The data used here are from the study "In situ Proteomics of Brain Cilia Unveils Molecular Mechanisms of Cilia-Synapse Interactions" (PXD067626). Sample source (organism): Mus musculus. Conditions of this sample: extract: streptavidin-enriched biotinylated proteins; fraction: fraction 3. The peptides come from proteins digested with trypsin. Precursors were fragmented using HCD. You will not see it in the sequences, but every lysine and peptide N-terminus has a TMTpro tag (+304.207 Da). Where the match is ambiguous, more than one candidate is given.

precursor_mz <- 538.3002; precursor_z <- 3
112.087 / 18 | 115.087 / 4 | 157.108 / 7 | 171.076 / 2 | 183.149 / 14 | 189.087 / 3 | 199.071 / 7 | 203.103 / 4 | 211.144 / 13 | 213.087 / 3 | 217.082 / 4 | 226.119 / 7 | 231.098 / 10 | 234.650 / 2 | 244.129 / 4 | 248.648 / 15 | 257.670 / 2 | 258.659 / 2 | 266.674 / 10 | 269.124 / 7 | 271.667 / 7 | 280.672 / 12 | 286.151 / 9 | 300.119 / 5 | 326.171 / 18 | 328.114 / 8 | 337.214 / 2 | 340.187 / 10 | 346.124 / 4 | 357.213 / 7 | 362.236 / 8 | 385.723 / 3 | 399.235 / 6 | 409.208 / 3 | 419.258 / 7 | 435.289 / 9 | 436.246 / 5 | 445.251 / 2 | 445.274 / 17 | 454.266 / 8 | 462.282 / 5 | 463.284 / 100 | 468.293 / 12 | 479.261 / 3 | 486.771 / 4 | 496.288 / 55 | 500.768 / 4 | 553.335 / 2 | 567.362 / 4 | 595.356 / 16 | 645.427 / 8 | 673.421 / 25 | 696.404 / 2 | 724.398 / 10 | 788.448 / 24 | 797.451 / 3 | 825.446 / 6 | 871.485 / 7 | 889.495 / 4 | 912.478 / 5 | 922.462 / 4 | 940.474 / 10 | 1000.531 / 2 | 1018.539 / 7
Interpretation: GTPLDTEVPLE[-18.0106]R
Confidence: 60%
Assignments: {"b2": 463.284, "y4": 496.288, "b4": 673.421, "b5": 788.448, "R-NH3 immonium": 112.087, "internal PLD": 326.171, "b2-H2O": 445.274, "y5": 595.356, "y4^2+": 248.648, "internal PL-CO": 183.149, "internal PL": 211.144, "y8": 940.474, "internal TE": 231.098, "y6": 724.398, "y2": 286.151, "a2": 435.289, "internal DTE-H2O": 328.114, "b1": 362.236, "a4": 645.427, "b7": 1018.539, "y1-H2O": 157.108, "internal DT-H2O": 199.071, "y2-NH3": 269.124, "b6-H2O": 871.485, "y7": 825.446, "y3": 399.235, "internal DT": 217.082, "y8-H2O": 922.462, "b6": 889.495, "internal TE-CO": 203.103, "internal DTE": 346.124, "y4-NH3": 479.261, "internal DT-CO": 189.087, "internal TE-H2O": 213.087, "b7-H2O": 1000.531}